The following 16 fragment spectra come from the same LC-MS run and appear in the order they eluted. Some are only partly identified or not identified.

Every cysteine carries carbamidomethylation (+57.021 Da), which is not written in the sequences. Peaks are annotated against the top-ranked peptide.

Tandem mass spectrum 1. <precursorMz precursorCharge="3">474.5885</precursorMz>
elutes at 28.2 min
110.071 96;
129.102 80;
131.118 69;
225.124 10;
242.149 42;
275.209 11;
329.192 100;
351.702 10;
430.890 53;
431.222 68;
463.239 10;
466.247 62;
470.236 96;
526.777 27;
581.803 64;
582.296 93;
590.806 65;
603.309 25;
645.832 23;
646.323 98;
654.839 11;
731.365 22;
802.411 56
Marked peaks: {"329.192": "y3 +PRG", "466.247": "y4 +H", "603.309": "y5 +H", "731.365": "y6 +Q", "802.411": "y7 +A", "470.236": "y8^2 +H", "526.777": "y9^2 +L", "590.806": "y10^2 +Q", "654.839": "y11^2 +Q", "242.149": "b2 +LQ", "582.296": "y10-17^2", "646.323": "y11-17^2", "225.124": "b2-17", "110.071": "immonium H"}
Rank 1: LQQLHAQHHPRG (secure, 99%)
Cleavages seen: 9 of 11
Taxon: Pseudomonas putida

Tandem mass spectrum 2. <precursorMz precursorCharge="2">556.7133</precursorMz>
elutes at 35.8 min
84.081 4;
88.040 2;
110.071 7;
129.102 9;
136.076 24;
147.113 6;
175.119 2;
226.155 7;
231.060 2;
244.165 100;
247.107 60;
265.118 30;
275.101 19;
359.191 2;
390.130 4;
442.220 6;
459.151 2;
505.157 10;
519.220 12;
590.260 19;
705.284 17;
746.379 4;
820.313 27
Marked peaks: {"147.113": "y1 +K", "244.165": "y2 +P", "359.191": "y3 +D", "519.220": "y4 +C", "590.260": "y5 +A", "705.284": "y6 +D", "820.313": "y7 +D", "129.102": "y1-18", "226.155": "y2-18", "275.101": "b2-18", "390.130": "b3-18", "505.157": "b4-18", "265.118": "a2", "231.060": "int(DD)", "84.081": "immonium K-17", "88.040": "immonium D", "136.076": "immonium Y"}
Rank 1: EYDDACDPK (secure, 99%)
Cleavages seen: 7 of 8
Taxon: Pseudomonas putida

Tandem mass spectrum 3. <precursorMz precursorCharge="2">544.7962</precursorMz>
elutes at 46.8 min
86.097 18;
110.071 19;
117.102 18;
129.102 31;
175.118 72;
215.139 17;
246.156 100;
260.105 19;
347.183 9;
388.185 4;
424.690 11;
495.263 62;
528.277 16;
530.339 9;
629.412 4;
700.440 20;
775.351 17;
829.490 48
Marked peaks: {"175.118": "y1 +R", "530.339": "y4 +NKL", "629.412": "y5 +V", "700.440": "y6 +A", "829.490": "y7 +E", "495.263": "y8^2 +C", "260.105": "b2 +VC", "86.097": "immonium L/I"}
Rank 1: VCEAVNKLR (secure, 99%)
Cleavages seen: 6 of 8
Taxon: Pseudomonas putida

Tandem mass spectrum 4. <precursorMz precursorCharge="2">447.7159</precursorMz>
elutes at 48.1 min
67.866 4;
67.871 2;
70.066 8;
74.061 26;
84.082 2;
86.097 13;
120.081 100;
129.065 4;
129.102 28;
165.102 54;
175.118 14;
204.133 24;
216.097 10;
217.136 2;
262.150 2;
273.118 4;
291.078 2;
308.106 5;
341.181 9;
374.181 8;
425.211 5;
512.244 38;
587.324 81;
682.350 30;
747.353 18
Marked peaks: {"175.118": "y1 +R", "587.324": "y6", "747.353": "y7 +C", "374.181": "y7^2", "308.106": "b2 +FC", "129.065": "int(GA)", "120.081": "immonium F"}
Rank 1: FCGANVAR (probable, 90%)
Cleavages seen: 3 of 7
Taxon: Pseudomonas putida

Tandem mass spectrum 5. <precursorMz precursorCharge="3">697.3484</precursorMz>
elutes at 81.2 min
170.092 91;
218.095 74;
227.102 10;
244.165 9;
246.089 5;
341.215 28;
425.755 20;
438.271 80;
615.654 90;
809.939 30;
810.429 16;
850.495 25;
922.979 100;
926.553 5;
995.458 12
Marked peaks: {"244.165": "y2 +PK", "341.215": "y3 +P", "438.271": "y4 +P", "850.495": "y8", "425.755": "y8^2", "809.939": "y15^2", "922.979": "y17^2 +PE", "615.654": "y17^3", "246.089": "b2 +NM", "218.095": "a2", "227.102": "int(PE)"}
Rank 1: NMPEGPYKADHPLTTPPPK (probable, 90%)
Cleavages seen: 6 of 18
Taxon: Pseudomonas putida

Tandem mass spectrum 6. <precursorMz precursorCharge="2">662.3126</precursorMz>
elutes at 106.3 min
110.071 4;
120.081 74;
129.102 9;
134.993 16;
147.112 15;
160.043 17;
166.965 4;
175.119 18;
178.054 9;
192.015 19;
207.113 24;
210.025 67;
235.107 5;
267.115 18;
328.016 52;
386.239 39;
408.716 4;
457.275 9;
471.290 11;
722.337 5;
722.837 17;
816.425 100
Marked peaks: {"147.112": "y1 +K", "386.239": "y4 +PAA", "457.275": "y5 +A", "816.425": "y8 +PFD", "408.716": "y8^2", "235.107": "b2 +FS", "129.102": "y1-18", "207.113": "a2", "120.081": "immonium F"}
Rank 1: FSDGTPFDAPAAK (probable, 90%)
Cleavages seen: 5 of 12
Taxon: Pseudomonas putida

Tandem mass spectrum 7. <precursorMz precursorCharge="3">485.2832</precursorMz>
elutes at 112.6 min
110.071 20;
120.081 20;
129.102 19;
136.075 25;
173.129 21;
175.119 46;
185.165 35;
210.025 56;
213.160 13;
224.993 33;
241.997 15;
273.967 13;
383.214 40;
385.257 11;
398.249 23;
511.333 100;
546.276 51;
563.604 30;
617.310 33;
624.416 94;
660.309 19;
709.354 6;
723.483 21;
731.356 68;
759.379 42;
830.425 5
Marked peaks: {"175.119": "y1 +R", "383.214": "y3 +AH", "546.276": "y4 +Y", "617.310": "y5 +A", "731.356": "y6 +N", "830.425": "y7 +V", "398.249": "b3 +RLQ", "511.333": "b4 +L", "624.416": "b5 +L", "723.483": "b6 +V", "185.165": "int(LV-28)", "213.160": "int(LV)", "110.071": "immonium H", "136.075": "immonium Y"}
Rank 1: RLQLLVNAYAHR (secure, 99%)
Cleavages seen: 8 of 11
Taxon: Pseudomonas putida

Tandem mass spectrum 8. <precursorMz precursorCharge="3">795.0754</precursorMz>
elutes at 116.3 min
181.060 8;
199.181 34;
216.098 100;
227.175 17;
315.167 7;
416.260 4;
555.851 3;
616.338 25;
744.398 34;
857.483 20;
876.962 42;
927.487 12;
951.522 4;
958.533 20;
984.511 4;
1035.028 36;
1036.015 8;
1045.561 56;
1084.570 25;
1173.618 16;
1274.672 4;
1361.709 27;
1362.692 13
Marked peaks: {"951.522": "y8", "876.962": "y15^2", "927.487": "y16^2 +T", "984.511": "y17^2 +N", "1035.028": "y18^2 +T", "1084.570": "y19^2 +V", "216.098": "b2 +SQ", "315.167": "b3 +V"}
Rank 1: SQVTNTPYEALEVGQKAEYKK (probable, 90%)
Cleavages seen: 6 of 20
Taxon: Pseudomonas putida
Further peaks fit a co-eluting peptide: LLSTQSTLQAEQLR (2+, m/z 794.44): b2 227.175, y3 416.260, y5 616.338, y6 744.398, y7 857.483, y8 958.533, y9 1045.561, y10 1173.618, y11 1274.672, y12 1361.709

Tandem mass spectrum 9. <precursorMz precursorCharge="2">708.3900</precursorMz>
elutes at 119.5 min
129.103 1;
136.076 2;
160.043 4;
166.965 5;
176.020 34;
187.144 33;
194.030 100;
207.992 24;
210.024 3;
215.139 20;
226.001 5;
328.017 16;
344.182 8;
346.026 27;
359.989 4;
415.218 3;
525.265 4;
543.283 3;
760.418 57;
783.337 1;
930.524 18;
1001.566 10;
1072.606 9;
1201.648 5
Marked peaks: {"760.418": "y8", "930.524": "y10 +GI", "1001.566": "y11 +A", "1072.606": "y12 +A", "1201.648": "y13 +E", "215.139": "b2 +TL", "344.182": "b3 +E", "415.218": "b4 +A", "543.283": "b6 +AG", "129.103": "y1-18", "525.265": "b6-18", "187.144": "a2"}
Rank 1: TLEAAGIPTAGLSSK (probable, 90%)
Cleavages seen: 6 of 14
Taxon: Pseudomonas putida

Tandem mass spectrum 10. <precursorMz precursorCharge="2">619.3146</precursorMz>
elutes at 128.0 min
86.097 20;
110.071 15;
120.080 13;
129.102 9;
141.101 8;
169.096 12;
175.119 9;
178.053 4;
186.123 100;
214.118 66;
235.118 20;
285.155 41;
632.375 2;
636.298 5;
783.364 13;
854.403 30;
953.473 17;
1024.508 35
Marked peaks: {"636.298": "y6", "783.364": "y7 +F", "854.403": "y8 +A", "953.473": "y9 +V", "1024.508": "y10 +A", "214.118": "b2 +NV", "285.155": "b3 +A", "129.102": "y1-18", "186.123": "a2", "120.080": "immonium F"}
Rank 1: NVAVAFSAAEMK (probable, 90%)
Cleavages seen: 5 of 11
Taxon: Pseudomonas putida

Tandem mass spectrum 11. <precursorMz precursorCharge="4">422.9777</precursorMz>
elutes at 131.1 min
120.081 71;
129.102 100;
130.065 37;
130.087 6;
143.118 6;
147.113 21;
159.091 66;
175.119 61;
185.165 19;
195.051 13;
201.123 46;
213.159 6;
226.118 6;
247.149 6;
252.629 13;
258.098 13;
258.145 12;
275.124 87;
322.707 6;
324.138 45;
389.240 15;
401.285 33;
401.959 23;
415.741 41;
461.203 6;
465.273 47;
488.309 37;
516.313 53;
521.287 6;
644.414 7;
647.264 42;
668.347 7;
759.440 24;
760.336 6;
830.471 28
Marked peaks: {"175.119": "y1 +R", "401.285": "y3 +LL", "516.313": "y4 +D", "644.414": "y5 +K", "322.707": "y5^2", "759.440": "y6 +D", "830.471": "y7 +A", "415.741": "y7^2", "465.273": "y8^2 +V", "275.124": "b2 +HH", "461.203": "b3 +W", "647.264": "b5 +AD", "324.138": "b5^2", "185.165": "int(IV-28)", "213.159": "int(IV)", "159.091": "immonium W"}
Rank 1: HHWADIVADKDLLR (secure, 99%)
Cleavages seen: 10 of 13
Taxon: Pseudomonas putida

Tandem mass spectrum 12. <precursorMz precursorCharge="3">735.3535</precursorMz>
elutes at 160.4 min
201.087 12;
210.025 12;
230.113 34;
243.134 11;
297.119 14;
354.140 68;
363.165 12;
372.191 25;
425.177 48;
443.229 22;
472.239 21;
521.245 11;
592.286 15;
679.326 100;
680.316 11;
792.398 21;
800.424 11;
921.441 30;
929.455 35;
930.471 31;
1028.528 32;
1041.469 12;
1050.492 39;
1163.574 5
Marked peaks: {"521.245": "y4", "592.286": "y5 +A", "679.326": "y6 +S", "792.398": "y7 +I", "921.441": "y8 +E", "1050.492": "y9 +E", "1163.574": "y10 +I", "230.113": "b2 +TQ", "472.239": "b4 +LE", "1041.469": "b10", "243.134": "int(LE)"}
Rank 1: TQLEPASDAQIEEISACVSR (probable, 90%)
Cleavages seen: 9 of 19
Taxon: Pseudomonas putida

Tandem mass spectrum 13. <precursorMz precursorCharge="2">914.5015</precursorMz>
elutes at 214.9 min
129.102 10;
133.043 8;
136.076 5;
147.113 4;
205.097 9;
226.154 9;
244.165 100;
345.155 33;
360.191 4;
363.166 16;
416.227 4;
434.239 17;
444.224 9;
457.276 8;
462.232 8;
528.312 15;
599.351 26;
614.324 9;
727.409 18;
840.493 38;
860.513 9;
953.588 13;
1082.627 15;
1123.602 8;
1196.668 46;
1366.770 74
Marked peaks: {"147.113": "y1 +K", "244.165": "y2 +P", "457.276": "y4 +NV", "528.312": "y5 +A", "599.351": "y6 +A", "727.409": "y7 +Q", "840.493": "y8 +L", "1082.627": "y10 +EI", "1196.668": "y11 +N", "1366.770": "y13 +GL", "205.097": "b2 +GF", "363.166": "b4 +TG", "462.232": "b5 +V", "129.102": "y1-18", "226.154": "y2-18", "345.155": "b4-18", "444.224": "b5-18", "614.324": "b7-18", "434.239": "a5"}
Rank 1: GFTGVGLNEILQAANVPK (secure, 99%)
Cleavages seen: 12 of 17
Taxon: Pseudomonas putida

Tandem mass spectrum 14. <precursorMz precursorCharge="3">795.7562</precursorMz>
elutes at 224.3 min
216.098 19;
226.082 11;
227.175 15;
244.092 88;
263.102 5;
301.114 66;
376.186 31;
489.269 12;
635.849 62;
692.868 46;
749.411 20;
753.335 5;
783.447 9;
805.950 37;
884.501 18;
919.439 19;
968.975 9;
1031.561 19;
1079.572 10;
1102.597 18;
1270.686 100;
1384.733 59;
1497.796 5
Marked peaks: {"783.447": "y7", "884.501": "y8 +T", "1031.561": "y9 +F", "1102.597": "y10 +A", "1270.686": "y12 +PA", "635.849": "y12^2", "1384.733": "y13 +N", "692.868": "y13^2", "749.411": "y14^2 +I", "805.950": "y15^2 +L", "244.092": "b2 +NE", "301.114": "b3 +G", "226.082": "b2-18", "216.098": "a2", "227.175": "int(IL)", "263.102": "int(DF)", "376.186": "int(DFI)", "489.269": "int(DFIL)"}
Rank 1: NEGVDFILINPAAFTHTSVALR (probable, 90%)
Cleavages seen: 10 of 21
Taxon: Pseudomonas putida

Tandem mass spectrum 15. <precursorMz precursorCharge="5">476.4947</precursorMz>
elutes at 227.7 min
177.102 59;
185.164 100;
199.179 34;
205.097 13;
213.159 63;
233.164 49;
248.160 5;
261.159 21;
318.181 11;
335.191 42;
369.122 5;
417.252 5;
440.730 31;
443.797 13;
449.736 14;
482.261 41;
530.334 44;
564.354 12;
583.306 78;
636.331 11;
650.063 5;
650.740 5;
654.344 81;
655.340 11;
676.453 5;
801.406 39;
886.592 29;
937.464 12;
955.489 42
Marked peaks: {"676.453": "y5", "886.592": "y7 +PL", "443.797": "y7^2", "564.354": "y14^3", "650.063": "y17^3 +GSI", "205.097": "b2 +GF", "318.181": "b3 +L", "177.102": "a2"}
Rank 1: GFLIGSIIAHQLNKPLILFRK (probable, 90%)
Cleavages seen: 6 of 20
Taxon: Pseudomonas putida
Further peaks fit a co-eluting peptide: VILFGPFATFSTK (3+, m/z 476.60): b2 213.159, y2 248.160, y3 335.191, y4 482.261, b5 530.334, y5 583.306, y6 654.344, y9 955.489

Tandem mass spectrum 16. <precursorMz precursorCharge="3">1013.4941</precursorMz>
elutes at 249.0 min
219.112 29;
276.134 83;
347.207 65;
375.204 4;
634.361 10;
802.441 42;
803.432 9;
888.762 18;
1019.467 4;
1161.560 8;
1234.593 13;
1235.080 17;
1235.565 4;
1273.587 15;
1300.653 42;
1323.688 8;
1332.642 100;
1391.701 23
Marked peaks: {"1391.701": "y12", "1332.642": "y23^2", "219.112": "b2 +FA", "276.134": "b3 +G", "375.204": "b4 +V", "347.207": "a4"}
Rank 1: FAGVPVFNGLTDEYHPTQM[Oxidation]IADVLTMR (uncertain, 45%) / FAGVPVFNGLTDEYHPTQMIADVLTM[Oxidation]R (outside chance, 10%)

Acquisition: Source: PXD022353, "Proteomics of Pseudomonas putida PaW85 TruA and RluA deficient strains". Source species: Pseudomonas putida KT2440. Recorded for this sample: strain: PaW85 (KT2440 isogenic); material: whole cells; genotype: rluA deletion; medium: M9 glucose + casamino acids; time: mid-log phase. Peptides were generated by digestion with trypsin. Instrument used: LTQ Orbitrap XL.